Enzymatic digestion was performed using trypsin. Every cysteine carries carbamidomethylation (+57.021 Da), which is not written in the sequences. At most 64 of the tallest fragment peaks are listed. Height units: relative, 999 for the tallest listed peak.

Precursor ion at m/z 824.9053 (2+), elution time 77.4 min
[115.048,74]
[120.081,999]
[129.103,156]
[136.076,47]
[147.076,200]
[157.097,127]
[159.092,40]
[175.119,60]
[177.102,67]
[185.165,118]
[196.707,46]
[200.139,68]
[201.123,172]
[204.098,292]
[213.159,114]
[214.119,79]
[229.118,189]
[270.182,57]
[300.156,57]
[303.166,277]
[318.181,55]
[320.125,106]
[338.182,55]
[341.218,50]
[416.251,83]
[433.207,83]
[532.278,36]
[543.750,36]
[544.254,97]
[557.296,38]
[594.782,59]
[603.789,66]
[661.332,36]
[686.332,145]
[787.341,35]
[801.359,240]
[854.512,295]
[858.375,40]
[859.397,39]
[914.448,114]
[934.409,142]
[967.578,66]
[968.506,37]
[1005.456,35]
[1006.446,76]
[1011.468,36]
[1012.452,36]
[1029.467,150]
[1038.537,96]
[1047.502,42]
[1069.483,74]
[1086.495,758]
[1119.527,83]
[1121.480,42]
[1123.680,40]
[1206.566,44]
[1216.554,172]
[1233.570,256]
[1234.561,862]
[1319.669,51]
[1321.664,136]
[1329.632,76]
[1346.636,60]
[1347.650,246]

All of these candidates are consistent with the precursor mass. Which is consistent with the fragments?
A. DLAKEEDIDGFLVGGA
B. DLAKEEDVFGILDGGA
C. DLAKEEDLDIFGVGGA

Answer: A
Matched fragment ions of the b and y series: 15 for A, 8 for B and 11 for C.

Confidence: 99%
Fragment ions: 120.081 -> imm. F | 129.103 -> int. VG-CO | 147.076 -> y2 | 157.097 -> int. VG | 185.165 -> int. LV-CO | 200.139 -> int. AK | 201.123 -> a2 | 204.098 -> y3 | 213.159 -> int. LV | 214.119 -> int. VGG | 229.118 -> b2 | 270.182 -> int. LVG | 300.156 -> b3 | 303.166 -> y4 | 318.181 -> int. GFL | 320.125 -> int. DGF | 416.251 -> y5 | 433.207 -> int. IDGF | 543.750 -> b10(2+) | 557.296 -> b5 | 686.332 -> b6 | 801.359 -> b7 | 914.448 -> b8 | 1011.468 -> b9-H2O | 1012.452 -> b9-NH3 | 1029.467 -> b9 | 1086.495 -> b10 | 1233.570 -> b11 | 1329.632 -> b12-NH3 | 1346.636 -> b12